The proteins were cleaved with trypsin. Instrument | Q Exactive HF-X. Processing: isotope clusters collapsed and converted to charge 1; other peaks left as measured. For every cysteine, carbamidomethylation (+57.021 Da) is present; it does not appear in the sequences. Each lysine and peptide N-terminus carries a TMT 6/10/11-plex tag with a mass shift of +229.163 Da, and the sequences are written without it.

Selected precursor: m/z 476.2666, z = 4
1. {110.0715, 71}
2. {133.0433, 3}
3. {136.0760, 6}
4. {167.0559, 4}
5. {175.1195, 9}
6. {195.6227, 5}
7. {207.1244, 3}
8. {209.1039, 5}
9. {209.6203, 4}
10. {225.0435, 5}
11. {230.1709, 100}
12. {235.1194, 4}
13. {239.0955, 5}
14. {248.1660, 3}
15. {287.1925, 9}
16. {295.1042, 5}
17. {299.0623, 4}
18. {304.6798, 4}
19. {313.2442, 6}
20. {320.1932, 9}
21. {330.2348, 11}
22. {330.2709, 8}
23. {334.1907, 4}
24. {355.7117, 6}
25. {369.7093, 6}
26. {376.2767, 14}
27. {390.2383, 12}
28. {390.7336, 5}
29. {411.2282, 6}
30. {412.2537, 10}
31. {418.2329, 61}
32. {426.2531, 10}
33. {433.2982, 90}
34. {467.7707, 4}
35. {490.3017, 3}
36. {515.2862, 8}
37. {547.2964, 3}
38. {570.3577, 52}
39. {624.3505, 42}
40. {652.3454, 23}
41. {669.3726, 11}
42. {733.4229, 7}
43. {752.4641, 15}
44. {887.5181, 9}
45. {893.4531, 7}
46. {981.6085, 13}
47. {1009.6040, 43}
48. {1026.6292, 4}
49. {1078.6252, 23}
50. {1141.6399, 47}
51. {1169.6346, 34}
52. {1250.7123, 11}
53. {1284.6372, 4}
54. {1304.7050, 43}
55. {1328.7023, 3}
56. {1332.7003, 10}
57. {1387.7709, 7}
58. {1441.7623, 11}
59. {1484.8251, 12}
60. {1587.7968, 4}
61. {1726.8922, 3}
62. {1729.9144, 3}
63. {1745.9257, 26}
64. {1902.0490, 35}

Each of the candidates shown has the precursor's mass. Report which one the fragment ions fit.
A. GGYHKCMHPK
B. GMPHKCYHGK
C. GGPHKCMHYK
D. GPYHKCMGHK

B fits best. For the b and y ions, the match counts are 2 for A, 15 for B, 2 for C and 4 for D.

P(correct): 99%
Ion assignments:
mz,ion
376.2767,y1
433.2982,y2
570.3577,y3
733.4229,y4
893.4531,y5
1250.7123,y6
1387.7709,y7
1484.8251,y8
287.1925,b1
418.2329,b2
515.2862,b3
652.3454,b4
1009.6040,b5
1169.6346,b6
1332.7003,b7
390.2383,a2
624.3505,a4
981.6085,a5
1141.6399,a6
1304.7050,a7
1902.0490,parent
207.1244,internal-PH-CO
235.1194,internal-PH
110.0715,imm(H)
133.0433,imm(C(cam))
136.0760,imm(Y)
230.1709,intact tag